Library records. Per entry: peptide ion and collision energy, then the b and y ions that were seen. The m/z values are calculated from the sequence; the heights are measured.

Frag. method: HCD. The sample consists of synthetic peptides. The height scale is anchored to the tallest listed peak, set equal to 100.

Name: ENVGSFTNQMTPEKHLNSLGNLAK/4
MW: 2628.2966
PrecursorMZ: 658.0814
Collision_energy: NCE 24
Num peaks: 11
147.113 5 y1
244.093 19 b2
632.332 10 y17+++
666.014 19 y18+++
710.899 14 y13++
715.037 33 y19+++
744.048 24 y20+++
761.423 14 y14++
763.055 100 y21+++
796.078 24 y22+++
826.943 10 y15++

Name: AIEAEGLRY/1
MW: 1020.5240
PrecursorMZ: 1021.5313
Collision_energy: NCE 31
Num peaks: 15
182.081 1 y1
185.128 21 b2
314.171 30 b3
338.182 9 y2
385.208 18 b4
451.266 3 y3
508.288 100 y4
514.251 11 b5
571.272 29 b6
637.330 6 y5
684.356 11 b7
708.367 81 y6
837.410 4 y7
840.457 33 b8
950.494 2 y8

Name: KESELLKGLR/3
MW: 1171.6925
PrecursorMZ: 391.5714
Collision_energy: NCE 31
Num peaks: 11
175.119 23 y1
237.163 6 y4++
345.224 96 y3
458.285 11 y8++
473.319 100 y4
474.219 8 b4
522.806 21 y9++
586.404 52 y5
587.304 10 b5
699.488 21 y6
828.530 9 y7